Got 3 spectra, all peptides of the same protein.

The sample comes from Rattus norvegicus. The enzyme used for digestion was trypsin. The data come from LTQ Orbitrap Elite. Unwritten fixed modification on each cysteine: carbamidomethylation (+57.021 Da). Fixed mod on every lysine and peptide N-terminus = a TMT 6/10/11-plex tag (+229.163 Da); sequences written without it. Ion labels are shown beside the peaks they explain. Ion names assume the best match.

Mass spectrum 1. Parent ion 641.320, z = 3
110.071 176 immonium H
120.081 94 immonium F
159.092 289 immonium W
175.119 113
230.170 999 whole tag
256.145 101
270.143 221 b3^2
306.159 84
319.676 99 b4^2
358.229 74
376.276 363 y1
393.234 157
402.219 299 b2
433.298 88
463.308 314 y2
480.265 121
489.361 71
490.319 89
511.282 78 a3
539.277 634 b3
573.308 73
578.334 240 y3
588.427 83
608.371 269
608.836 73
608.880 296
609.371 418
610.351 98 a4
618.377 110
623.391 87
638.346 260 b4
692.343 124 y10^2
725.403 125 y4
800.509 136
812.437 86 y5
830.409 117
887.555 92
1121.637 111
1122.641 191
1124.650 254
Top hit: GDHVWDGNSFDSK
Chance of being right: 99%

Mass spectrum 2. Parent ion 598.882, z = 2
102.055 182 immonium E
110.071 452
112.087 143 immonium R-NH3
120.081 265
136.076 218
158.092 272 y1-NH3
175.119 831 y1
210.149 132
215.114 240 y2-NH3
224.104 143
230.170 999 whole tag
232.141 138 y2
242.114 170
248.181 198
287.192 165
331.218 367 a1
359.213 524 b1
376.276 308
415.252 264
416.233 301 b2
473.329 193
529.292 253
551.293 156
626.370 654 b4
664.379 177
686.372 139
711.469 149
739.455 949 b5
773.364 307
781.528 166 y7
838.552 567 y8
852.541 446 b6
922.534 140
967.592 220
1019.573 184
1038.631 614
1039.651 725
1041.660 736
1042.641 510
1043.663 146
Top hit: EGPLLILGR
Chance of being right: 99%

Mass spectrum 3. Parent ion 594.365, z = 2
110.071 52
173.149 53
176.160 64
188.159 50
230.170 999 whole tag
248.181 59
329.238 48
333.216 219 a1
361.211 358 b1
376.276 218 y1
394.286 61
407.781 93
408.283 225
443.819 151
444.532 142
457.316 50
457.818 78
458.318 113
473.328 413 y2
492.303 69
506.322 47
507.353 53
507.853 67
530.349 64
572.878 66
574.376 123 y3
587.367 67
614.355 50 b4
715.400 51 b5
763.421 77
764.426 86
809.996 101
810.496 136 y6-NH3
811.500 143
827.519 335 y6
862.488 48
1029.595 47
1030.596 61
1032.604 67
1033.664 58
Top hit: MPGVTPK
Chance of being right: 95%

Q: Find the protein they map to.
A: Peptidylglycine alpha-amidating monooxygenase (Pam, P14925).

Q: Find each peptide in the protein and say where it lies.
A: MPGVTPK (68-74), GDHVWDGNSFDSK (534-546), EGPLLILGR (614-622).

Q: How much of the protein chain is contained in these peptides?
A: 29 of its 976 residues (3%).